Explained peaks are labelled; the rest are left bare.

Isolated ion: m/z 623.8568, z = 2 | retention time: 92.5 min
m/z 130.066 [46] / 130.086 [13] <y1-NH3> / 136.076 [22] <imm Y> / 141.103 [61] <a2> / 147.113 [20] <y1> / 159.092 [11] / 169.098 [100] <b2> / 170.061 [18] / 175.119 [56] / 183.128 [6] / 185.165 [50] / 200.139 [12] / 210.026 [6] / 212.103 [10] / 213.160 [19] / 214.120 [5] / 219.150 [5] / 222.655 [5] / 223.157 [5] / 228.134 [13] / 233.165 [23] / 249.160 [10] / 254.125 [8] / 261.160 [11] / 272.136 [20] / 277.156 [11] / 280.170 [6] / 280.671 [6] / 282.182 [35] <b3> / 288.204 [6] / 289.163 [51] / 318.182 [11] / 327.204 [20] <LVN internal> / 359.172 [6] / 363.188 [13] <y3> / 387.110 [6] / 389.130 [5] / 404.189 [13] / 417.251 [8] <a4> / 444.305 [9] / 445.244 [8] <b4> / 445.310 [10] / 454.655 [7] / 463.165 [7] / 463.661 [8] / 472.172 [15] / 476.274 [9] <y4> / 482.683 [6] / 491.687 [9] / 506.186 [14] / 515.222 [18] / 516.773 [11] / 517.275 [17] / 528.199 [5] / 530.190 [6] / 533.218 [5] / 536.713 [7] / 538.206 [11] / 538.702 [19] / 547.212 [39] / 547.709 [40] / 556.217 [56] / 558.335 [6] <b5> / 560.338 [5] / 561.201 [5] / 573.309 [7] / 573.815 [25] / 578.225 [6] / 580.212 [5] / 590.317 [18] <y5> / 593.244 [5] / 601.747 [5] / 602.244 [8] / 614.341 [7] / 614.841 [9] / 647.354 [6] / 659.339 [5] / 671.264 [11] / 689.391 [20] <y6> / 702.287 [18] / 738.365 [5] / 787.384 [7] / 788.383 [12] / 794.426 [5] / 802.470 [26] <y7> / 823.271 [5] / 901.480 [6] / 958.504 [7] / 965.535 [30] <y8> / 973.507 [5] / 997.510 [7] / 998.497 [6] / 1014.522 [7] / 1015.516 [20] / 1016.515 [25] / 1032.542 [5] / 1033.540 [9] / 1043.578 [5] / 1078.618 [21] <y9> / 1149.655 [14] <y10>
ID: PALYLVNLSEK 99%
Modified residues: none
Formula: C58H95N13O17
Calculated monoisotopic mass: 1245.6969 Da
Mass error: +1.7 ppm
Share of listed intensity explained: 30%
Order not fixed by the main ion series: S9-E10

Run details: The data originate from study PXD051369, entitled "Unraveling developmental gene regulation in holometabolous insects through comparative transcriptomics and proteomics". Sample origin: Bombyx mori. The peptides come from proteins digested with trypsin. Run on Orbitrap Exploris 480, fragmented with HCD.